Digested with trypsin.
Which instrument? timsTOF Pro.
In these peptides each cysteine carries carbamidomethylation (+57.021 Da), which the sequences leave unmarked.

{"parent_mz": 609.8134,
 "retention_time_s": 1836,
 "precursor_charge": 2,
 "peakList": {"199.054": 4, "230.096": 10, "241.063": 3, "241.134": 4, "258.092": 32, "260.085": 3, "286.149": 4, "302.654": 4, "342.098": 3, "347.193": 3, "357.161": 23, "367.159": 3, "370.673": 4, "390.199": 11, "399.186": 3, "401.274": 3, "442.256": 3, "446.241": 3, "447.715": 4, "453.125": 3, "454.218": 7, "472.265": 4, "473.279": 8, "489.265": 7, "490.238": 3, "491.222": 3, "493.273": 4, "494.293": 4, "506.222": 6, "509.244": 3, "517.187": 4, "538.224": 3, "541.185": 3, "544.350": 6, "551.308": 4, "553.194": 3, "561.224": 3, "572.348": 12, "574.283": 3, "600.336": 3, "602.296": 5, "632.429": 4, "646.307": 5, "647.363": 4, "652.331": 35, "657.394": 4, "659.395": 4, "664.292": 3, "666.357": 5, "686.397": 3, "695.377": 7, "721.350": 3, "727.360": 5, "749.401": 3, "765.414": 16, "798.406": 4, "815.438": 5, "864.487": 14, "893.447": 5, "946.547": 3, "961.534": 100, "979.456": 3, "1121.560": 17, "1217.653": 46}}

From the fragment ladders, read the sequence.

The precursor ion at m/z 609.8134 carries charge 2+, so its neutral mass is 1217.612 Da.

Reading the y ions from the C-terminus, with water plus a proton (19.018) as the start:
y ion 390.199: +371.181 = residues not identified by this step
y ion 489.265: +99.066 = V
y ion 652.331: +163.066 = Y
y ion 765.414: +113.083 = L/I
y ion 864.487: +99.073 = V
y ion 961.534: +97.047 = P
y ion 1121.560: +160.026 = C(+57.02)
Difference between MH+ and the last y ion: 97.06 = P

From the N-terminus, the b series, with one proton (1.007) as its origin:
b2 258.092: +257.085 = possibly C(+57.02) + P, or E + Q
b4 454.218: +196.126 = possibly P + V

Reading, N- to C-terminus: PCPVLYV[371.181] (unresolved stretches are given as masses). I and L are not distinguished.

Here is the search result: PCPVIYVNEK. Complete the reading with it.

NEK weighs 371.180, for the gap of 371.181.
Whole peptide: calculated 1217.611 Da, measured 1217.612.

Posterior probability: 0.99
Peak identities: 390.199 y3, 489.265 y4, 652.331 y5, 765.414 y6, 864.487 y7, 961.534 y8, 1121.560 y9, 258.092 b2, 454.218 b4, 472.265 y8-H2O(2+), 230.096 a2, 357.161 internal-CPV, 473.279 internal-PVIY, 506.222 internal-YVNE, 572.348 internal-PVIYV